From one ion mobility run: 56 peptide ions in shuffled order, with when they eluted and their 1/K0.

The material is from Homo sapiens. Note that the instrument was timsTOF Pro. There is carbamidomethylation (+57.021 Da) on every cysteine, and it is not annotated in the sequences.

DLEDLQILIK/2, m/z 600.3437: 82.7 min, 1/K0 0.913
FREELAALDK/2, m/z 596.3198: 39.6 min, 1/K0 0.914
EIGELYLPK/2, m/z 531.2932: 56.9 min, 1/K0 0.882
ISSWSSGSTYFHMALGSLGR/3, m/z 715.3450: 78.2 min, 1/K0 0.907
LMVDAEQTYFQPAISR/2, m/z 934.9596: 68.3 min, 1/K0 1.130
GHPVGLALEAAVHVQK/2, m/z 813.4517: 45.1 min, 1/K0 1.164
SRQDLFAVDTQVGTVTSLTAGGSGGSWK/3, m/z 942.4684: 75.7 min, 1/K0 1.013
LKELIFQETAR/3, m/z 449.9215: 45.3 min, 1/K0 0.779
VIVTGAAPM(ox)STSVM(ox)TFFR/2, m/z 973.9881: 68.3 min, 1/K0 1.155
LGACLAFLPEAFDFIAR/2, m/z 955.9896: 107.4 min, 1/K0 1.147
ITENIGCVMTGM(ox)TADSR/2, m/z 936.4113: 49.9 min, 1/K0 1.097
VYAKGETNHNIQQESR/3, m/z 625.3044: 40.6 min, 1/K0 0.818
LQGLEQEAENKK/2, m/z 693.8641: 23.7 min, 1/K0 1.016
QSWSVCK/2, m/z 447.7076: 24.9 min, 1/K0 0.790
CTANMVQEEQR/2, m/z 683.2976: 23.7 min, 1/K0 0.950
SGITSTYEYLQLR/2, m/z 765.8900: 65.8 min, 1/K0 1.044
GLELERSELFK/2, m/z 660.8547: 65.5 min, 1/K0 0.970
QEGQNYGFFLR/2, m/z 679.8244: 60.1 min, 1/K0 0.970
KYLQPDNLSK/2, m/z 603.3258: 26.1 min, 1/K0 0.920
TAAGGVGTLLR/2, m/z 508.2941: 42.8 min, 1/K0 0.839
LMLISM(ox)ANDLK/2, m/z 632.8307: 58.2 min, 1/K0 0.969
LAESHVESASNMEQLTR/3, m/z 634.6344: 39.3 min, 1/K0 0.923
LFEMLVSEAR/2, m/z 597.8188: 68.7 min, 1/K0 0.920
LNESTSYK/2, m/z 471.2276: 17.1 min, 1/K0 0.807
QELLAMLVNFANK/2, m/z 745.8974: 97.6 min, 1/K0 1.035
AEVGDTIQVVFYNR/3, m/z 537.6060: 69.1 min, 1/K0 0.813
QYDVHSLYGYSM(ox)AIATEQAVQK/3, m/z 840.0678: 65.6 min, 1/K0 1.062
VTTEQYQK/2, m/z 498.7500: 12.1 min, 1/K0 0.818
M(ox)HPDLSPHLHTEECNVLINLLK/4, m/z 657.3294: 70.0 min, 1/K0 0.925
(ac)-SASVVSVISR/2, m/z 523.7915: 63.1 min, 1/K0 0.883
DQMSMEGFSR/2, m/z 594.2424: 43.2 min, 1/K0 0.879
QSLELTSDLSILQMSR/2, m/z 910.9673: 85.2 min, 1/K0 1.133
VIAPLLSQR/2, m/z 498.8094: 49.0 min, 1/K0 0.848
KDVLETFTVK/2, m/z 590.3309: 47.7 min, 1/K0 0.923
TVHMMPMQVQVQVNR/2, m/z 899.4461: 51.9 min, 1/K0 1.109
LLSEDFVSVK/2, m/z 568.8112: 57.3 min, 1/K0 0.924
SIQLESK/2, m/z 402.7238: 20.8 min, 1/K0 0.771
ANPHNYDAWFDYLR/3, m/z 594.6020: 71.4 min, 1/K0 0.821
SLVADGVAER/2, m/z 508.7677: 32.6 min, 1/K0 0.857
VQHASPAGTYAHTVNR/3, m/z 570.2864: 19.9 min, 1/K0 0.871
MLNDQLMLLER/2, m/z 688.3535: 71.1 min, 1/K0 0.986
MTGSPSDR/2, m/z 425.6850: 0.0 min, 1/K0 0.765
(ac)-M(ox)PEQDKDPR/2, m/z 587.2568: 19.6 min, 1/K0 0.827
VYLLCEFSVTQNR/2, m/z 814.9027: 73.0 min, 1/K0 1.068
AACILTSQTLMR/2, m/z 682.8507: 54.5 min, 1/K0 0.985
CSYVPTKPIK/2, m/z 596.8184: 28.3 min, 1/K0 0.902
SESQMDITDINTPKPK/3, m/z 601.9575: 42.5 min, 1/K0 0.870
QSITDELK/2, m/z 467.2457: 36.6 min, 1/K0 0.834
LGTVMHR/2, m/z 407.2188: 14.5 min, 1/K0 0.773
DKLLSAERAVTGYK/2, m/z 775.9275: 76.1 min, 1/K0 1.029
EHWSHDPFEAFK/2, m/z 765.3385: 49.0 min, 1/K0 1.037
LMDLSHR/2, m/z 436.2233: 24.5 min, 1/K0 0.797
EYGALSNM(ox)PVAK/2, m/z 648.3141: 33.1 min, 1/K0 0.942
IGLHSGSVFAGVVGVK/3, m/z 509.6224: 59.2 min, 1/K0 0.802
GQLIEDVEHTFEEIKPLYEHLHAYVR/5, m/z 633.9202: 97.5 min, 1/K0 0.877
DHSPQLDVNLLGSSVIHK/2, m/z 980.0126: 63.1 min, 1/K0 1.243